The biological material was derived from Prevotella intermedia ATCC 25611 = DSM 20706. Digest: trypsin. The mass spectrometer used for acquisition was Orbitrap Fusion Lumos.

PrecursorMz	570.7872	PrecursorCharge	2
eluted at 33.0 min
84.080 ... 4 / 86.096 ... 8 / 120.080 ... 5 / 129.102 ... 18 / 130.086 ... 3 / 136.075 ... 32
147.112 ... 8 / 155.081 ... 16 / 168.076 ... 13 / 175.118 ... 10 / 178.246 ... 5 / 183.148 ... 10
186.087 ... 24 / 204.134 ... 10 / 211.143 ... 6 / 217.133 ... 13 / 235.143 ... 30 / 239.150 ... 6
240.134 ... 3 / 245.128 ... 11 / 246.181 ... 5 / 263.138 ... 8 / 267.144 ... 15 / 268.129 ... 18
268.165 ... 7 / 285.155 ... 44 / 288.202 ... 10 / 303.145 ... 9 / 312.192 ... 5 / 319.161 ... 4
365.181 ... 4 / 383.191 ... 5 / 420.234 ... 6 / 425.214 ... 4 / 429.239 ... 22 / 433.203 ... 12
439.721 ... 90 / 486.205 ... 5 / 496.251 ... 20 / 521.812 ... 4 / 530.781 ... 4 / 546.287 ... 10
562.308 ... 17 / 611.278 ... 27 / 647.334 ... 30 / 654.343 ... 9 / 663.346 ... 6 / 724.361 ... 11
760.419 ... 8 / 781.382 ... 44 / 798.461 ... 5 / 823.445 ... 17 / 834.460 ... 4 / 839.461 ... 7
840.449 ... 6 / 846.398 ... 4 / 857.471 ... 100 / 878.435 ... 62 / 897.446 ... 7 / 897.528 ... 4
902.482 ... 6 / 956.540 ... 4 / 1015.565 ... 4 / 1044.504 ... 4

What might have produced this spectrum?
VYPGIDASYR
Confidence: secure, 99%

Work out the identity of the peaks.
- imm. L/I, 86.096
- imm. Y, 136.075
- y1, 175.118
- a2, 235.143
- b2-18, 245.128
- b2, 263.138
- int. PGI, 268.165
- int. PGID, 383.191
- y3, 425.214
- y8^2+, 439.721
- y4, 496.251
- y5, 611.278
- y6, 724.361
- y7, 781.382
- y8, 878.435
Likely interfering peptide: QGVPLTLNDGK (2+), giving y1 147.112, b2 186.087, y2 204.134, b3 285.155, y3 319.161, y4 433.203, y5 546.287, y6 647.334, y7 760.419, y8 857.471, y9 956.540